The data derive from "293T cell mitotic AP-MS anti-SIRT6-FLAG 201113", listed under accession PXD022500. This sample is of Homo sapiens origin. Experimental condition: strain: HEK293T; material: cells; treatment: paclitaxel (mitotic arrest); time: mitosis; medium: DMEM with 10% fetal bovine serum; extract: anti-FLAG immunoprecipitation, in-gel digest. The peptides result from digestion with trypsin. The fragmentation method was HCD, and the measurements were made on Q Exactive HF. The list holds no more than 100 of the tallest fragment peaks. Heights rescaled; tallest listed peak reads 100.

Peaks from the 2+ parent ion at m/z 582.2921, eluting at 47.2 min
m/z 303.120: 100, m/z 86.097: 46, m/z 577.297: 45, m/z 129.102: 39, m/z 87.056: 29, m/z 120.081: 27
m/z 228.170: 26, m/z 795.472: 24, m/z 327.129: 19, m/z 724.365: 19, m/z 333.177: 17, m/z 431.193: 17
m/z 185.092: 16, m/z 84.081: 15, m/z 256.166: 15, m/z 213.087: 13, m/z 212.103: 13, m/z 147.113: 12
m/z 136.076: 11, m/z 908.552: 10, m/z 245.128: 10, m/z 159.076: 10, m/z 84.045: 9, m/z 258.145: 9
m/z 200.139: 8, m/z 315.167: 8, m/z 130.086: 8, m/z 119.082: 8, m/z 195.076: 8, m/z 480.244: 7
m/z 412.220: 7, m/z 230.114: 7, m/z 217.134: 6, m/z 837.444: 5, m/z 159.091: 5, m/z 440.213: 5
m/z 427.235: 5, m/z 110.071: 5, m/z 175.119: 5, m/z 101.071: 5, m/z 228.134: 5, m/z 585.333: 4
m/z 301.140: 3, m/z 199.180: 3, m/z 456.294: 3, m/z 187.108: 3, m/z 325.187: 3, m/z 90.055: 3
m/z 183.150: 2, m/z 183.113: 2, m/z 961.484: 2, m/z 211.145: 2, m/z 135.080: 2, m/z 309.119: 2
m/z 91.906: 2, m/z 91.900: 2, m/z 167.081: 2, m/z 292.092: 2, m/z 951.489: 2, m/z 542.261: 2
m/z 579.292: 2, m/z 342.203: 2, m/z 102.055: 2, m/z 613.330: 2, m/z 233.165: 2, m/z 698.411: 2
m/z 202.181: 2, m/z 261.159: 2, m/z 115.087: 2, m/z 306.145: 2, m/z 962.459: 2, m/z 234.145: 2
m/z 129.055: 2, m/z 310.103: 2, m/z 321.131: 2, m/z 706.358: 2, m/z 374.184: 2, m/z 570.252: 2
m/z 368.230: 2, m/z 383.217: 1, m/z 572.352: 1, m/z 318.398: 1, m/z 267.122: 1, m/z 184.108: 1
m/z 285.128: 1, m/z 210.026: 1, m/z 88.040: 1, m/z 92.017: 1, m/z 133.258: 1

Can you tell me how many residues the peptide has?
Residues: 9.

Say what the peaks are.
imm. L/I 86.097 | y4 577.297 | y1-H2O 129.102 | imm. N 87.056 | imm. F 120.081 | b3 327.129 | y5 724.365 | y2 333.177 | internal PFE[Carbamidomethyl] 431.193 | a2 185.092 | imm. K-NH3 84.081 | b2 213.087 | y1 147.113 | y2-H2O 315.167 | y1-NH3 130.086 | b2-H2O 195.076 | y3 480.244 | a4 412.220 | y6 837.444 | b4 440.213 | internal PNL 325.187 | b3-H2O 309.119 | y7 951.489 | b3-NH3 310.103 | y5-H2O 706.358 | b5-NH3 570.252 | a1 88.040

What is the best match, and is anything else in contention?
DPNLFPFE[Carbamidomethyl]K
Confidence in the match: probable

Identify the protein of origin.
Large ribosomal subunit protein mL40 (MRPL40, Q9NQ50), residues 165 to 173.

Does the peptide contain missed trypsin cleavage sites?
No missed sites.

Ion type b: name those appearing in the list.
b2, b3 and b4.